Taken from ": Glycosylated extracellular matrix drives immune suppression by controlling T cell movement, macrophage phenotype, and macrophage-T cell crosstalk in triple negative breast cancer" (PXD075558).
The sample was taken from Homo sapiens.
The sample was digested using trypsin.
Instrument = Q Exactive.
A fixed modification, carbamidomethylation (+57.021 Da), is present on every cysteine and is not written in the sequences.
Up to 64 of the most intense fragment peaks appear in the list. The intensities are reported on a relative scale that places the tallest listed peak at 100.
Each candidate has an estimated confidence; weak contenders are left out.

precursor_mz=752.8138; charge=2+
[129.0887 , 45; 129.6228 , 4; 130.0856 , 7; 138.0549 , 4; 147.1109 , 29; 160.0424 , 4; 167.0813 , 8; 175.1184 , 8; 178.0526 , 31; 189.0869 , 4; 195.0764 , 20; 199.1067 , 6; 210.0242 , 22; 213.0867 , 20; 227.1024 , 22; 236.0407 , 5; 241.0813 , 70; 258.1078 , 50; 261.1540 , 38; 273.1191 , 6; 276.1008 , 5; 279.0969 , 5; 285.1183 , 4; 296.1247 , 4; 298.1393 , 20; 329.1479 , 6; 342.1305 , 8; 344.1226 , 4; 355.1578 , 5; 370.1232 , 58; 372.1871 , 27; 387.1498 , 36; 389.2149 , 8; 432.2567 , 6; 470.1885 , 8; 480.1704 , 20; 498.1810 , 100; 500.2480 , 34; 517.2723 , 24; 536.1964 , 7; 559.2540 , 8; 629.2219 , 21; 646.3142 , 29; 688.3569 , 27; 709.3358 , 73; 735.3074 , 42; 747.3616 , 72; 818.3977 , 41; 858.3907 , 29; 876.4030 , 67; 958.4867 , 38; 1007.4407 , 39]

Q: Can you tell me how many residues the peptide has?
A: 12 residues in total.

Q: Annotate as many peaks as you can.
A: b4 = 498.18 | y6 = 747.36 | b2 = 241.08 | y7 = 876.40 | b3 = 370.12 | int. EQ = 258.11 | y8 = 1007.44 | y2 = 261.15 | int. EEQ = 387.15 | y4-NH3 = 500.25 | y5 = 646.31 | y1 = 147.11 | y7-H2O = 858.39 | y3-NH3 = 372.19 | y4 = 517.27 | b5 = 629.22 | b4-H2O = 480.17 | a2 = 213.09 | a3 = 342.13 | y9-H2O++ = 559.25 | y3 = 389.21 | a4 = 470.19 | y1-NH3 = 130.09

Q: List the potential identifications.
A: (pyro)-QEEQMETEQQNK (near certain)

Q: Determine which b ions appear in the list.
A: b2, b3, b4 and b5.

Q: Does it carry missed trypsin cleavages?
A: Missed sites: 0.

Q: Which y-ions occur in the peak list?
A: y1, y2, y3, y4, y5, y6, y7 and y8.

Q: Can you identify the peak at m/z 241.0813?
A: m/z 241.0813 is assigned as b2, that is, the first 2 residues (QE), charge 1+.